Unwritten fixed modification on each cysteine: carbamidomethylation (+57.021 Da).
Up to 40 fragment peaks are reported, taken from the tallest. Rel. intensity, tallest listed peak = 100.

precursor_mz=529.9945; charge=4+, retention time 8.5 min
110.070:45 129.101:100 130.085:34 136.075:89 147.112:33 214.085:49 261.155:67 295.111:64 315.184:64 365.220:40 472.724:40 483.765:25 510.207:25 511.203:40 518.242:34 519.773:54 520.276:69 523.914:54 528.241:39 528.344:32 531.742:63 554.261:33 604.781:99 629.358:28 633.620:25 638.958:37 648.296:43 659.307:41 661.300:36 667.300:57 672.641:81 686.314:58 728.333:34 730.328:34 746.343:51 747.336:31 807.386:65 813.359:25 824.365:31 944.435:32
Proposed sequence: TTRQDGSYTYHSTN[Deamidated]KDNK
Conf.: likely, 80%
Lower-ranked matches: TTRQDGSYTYHSTNKDN[Deamidated]K (long shot, 10%)
Protein's organism: Saccharomyces cerevisiae
Marked peaks for the first candidate:
110.070 45 imm H
129.101 100 y1-H2O+
130.085 34 y1-NH3+
136.075 89 imm Y
147.112 33 y1+
214.085 49 ?
261.155 67 y2+
295.111 64 ?
315.184 64 ?
365.220 40 ?
472.724 40 y8++
483.765 25 ?
510.207 25 ?
511.203 40 ?
518.242 34 ?
519.773 54 ?
520.276 69 ?
523.914 54 ?
528.241 39 ?
528.344 32 ?
531.742 63 ?
554.261 33 y9++
604.781 99 y10++
629.358 28 ?
633.620 25 ?
638.958 37 y16+++
648.296 43 ?
659.307 41 b6+
661.300 36 ?
667.300 57 ?
672.641 81 y17+++
686.314 58 y11++
728.333 34 b7-H2O+
730.328 34 ?
746.343 51 b7+
747.336 31 ?
807.386 65 y7+
813.359 25 ?
824.365 31 ?
944.435 32 y8+

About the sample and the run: This sample is of Saccharomyces cerevisiae origin. The proteins had been digested by trypsin. Fragmentation was carried out by HCD, with LTQ Orbitrap Elite as the instrument.